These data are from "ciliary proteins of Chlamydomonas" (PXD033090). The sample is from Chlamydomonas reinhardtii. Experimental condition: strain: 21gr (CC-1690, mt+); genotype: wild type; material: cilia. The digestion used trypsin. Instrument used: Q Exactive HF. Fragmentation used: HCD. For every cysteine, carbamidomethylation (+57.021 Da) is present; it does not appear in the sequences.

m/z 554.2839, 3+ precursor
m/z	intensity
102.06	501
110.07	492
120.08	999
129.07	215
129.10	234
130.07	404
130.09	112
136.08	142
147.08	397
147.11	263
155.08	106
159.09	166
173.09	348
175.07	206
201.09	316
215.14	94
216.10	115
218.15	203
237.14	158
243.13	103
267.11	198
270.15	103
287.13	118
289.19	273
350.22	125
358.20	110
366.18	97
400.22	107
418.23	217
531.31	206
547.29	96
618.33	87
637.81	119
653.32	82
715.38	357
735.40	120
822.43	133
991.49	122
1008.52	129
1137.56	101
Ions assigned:
147.11  y1 +K
218.15  y2 +A
289.19  y3 +A
418.23  y4 +E
531.31  y5 +L
735.40  y7 +GF
822.43  y8 +S
1008.52  y9 +W
1137.56  y10 +E
637.81  y11²⁺ +H
175.07  b2 +SS
653.32  b6
129.10  y1-H2O
130.09  y1-NH3
400.22  y4-H2O
991.49  y9-NH3
270.15  b3-H2O
147.08  a2
173.09  internal-EA-CO
201.09  internal-EA
215.14  internal-LE-CO
237.14  internal-VH
243.13  internal-LE
267.11  internal-HE
350.22  internal-LVH
366.18  internal-VHE
102.06  Imm-E
110.07  Imm-H
120.08  Imm-F
159.09  Imm-W
Best candidate: SSLVHEWSGFLEAAK
Confidence in the match: 99%
Molecular formula: C76H113N19O23
Calculated mass: 1659.8257 Da
Mass error: +2.5 ppm
Cleavages seen: 11 of 14
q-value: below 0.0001
Source protein: Uncharacterized protein (CHLRE_09g392282v5, A0A2K3DE97)
Taxon: Chlamydomonas reinhardtii